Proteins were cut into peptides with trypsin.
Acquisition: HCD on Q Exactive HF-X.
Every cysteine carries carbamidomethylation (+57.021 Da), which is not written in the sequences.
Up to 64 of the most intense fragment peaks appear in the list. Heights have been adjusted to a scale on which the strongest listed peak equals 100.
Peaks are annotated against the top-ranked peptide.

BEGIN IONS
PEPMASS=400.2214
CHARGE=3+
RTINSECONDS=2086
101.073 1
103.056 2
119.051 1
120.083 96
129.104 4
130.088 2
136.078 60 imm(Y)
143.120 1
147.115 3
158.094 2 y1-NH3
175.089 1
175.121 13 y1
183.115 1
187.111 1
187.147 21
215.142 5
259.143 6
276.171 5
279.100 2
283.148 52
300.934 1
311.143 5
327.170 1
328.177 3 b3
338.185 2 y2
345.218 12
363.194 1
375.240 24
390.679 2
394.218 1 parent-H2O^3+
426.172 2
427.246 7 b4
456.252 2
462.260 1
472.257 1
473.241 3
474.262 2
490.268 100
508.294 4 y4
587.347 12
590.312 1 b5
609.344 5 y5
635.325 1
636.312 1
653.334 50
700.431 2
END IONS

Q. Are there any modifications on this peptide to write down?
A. No modification to report.

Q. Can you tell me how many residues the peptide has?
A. Length: 10 residues.

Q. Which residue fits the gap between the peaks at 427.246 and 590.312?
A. Taking the difference yields 163.066, in agreement with tyrosine (Y), residue mass 163.063.

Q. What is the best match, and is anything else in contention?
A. RGNVYTGLYR (confidence 0.99)

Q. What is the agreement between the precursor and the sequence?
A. Calculated m/z: 400.2158; error: +14.1 ppm.

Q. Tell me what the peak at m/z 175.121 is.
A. Identity of m/z 175.121: y1 - the last residue (R), charge 1+.

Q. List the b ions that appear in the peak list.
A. b3, b4 and b5.

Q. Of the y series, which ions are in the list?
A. y1, y2, y4 and y5.